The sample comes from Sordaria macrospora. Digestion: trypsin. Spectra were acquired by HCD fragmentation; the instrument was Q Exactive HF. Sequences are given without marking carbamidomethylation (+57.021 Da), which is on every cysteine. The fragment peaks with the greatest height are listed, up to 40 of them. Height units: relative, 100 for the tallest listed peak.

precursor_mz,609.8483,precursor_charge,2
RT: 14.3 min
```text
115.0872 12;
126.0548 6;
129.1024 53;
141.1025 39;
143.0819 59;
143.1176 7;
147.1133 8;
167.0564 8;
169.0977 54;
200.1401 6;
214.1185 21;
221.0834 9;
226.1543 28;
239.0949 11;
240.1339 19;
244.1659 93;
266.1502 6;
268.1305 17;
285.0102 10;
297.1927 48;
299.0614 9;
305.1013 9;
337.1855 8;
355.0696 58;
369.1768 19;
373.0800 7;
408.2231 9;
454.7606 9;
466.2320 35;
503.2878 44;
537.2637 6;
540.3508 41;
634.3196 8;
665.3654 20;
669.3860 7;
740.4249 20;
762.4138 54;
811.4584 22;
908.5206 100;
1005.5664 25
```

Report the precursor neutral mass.
1217.682 Da; that is (m/z − 1.00728) times 2.

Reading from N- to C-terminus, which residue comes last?
K, lysine.

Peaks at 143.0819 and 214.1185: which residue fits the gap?
Delta = 71.0366; match: alanine (A) (residue mass 71.0371).

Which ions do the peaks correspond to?
* 147.1133 = y1 +K
* 244.1659 = y2 +P
* 540.3508 = y5 +PAK
* 669.3860 = y6 +E
* 740.4249 = y7 +A
* 811.4584 = y8 +A
* 908.5206 = y9 +P
* 454.7606 = y9++
* 1005.5664 = y10 +P
* 503.2878 = y10++
* 143.0819 = b2 +AA
* 214.1185 = b3 +A
* 408.2231 = b5 +PP
* 129.1024 = y1-H2O
* 226.1543 = y2-H2O
* 115.0872 = a2
* 141.1025 = internal AP-CO
* 169.0977 = internal AP
* 200.1401 = internal AK
* 240.1339 = internal AAP
* 266.1502 = internal APP
* 297.1927 = internal PAK
* 337.1855 = internal AAPP
* 369.1768 = internal PAAE
* 466.2320 = internal PPAAE
* 537.2637 = internal PAAEPA

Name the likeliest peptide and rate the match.
1) AAAPPAAEPAKPK (confidence 0.99)

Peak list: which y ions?
y1, y2, y5, y6, y7, y8, y9 and y10.

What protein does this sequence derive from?
Uncharacterized protein (SMACR_01977, A0A8S8ZPR4), residues 304 to 316.